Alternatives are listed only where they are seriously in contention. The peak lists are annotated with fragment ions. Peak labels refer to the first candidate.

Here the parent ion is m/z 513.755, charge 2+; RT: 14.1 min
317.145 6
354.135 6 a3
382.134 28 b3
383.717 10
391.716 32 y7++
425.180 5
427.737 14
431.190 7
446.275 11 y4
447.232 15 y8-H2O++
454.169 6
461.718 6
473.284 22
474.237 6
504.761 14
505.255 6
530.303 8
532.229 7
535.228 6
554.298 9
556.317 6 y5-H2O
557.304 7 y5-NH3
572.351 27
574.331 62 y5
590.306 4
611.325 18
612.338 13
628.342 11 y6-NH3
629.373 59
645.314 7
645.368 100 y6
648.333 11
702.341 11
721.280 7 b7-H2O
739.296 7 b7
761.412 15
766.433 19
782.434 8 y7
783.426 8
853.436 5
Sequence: DEHAQGTLR
Probability: 0.99
Formula: C41H67N15O16
Bond coverage: 5 of 8
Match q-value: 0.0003
Species: Homo sapiens
Precursor neutral mass: 1025.495 Da
Stretches of unproven order: D1-E2, G6-T7, L8-R9

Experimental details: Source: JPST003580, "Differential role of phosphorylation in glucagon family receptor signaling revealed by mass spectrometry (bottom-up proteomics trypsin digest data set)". The biological material was derived from Homo sapiens. The study asks which C-terminal tail residues of glucagon-family class B1 GPCRs (GCGR, GIPR, GLP-1R) become phosphorylated after agonist stimulation. In this bottom-up dataset, HEK293-derived cells transiently expressing FLAG-tagged GCGR or GIPR were stimulated for 10 min with 1 µM native peptide agonist or DMSO vehicle. In a further GCGR experiment, cells were treated with a biotinylated agonist or antagonist and the receptor was enriched on streptavidin. Receptors were immunoprecipitated or enriched and digested with trypsin for phosphopeptide quantification. Sample details: strain: FreeStyle 293-F; material: cells; treatment: vehicle (DMSO); time: 10 min. Digestion enzyme: trypsin.